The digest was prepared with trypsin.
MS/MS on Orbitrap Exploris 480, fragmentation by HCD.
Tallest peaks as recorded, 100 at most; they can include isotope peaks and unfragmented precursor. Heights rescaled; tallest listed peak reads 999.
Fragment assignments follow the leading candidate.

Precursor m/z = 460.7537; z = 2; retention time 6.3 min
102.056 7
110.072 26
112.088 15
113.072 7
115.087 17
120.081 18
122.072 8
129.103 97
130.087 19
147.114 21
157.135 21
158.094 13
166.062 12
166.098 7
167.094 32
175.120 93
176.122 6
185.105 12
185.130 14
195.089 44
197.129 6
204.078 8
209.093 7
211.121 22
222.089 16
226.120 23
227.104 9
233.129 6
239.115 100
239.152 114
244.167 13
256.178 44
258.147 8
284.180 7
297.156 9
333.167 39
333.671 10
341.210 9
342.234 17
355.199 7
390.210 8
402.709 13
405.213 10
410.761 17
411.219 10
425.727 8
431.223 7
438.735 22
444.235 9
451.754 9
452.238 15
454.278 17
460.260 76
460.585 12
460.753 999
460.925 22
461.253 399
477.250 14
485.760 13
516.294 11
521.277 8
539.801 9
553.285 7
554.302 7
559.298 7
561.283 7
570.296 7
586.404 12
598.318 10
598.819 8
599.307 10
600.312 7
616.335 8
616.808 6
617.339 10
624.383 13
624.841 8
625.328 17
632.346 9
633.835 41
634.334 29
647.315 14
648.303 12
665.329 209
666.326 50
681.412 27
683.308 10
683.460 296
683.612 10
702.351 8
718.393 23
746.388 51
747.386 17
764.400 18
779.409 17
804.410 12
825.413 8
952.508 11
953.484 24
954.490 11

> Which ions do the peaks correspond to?
175.120 = y1; 405.213 = y3; 665.329 = y5; 333.167 = y5^2; 411.219 = y6^2; 256.178 = b2; 516.294 = b4; 617.339 = b5; 746.388 = b6; 158.094 = y1-NH3; 647.315 = y5-H2O; 648.303 = y5-NH3; 804.410 = y6-NH3; 402.709 = y6-NH3^2; 239.152 = b2-NH3; 718.393 = a6; 452.238 = precursor-NH3^2; 460.753 = precursor^2; 102.056 = imm(E); 112.088 = imm(R-NH3); 176.122 = y1 isotope; 333.671 = y5^2 isotope; 461.253 = precursor^2 isotope; 666.326 = y5 isotope; 747.386 = b6 isotope

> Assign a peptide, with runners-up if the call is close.
VRPYTER (prob. 0.90)

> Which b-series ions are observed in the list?
b2, b4, b5 and b6.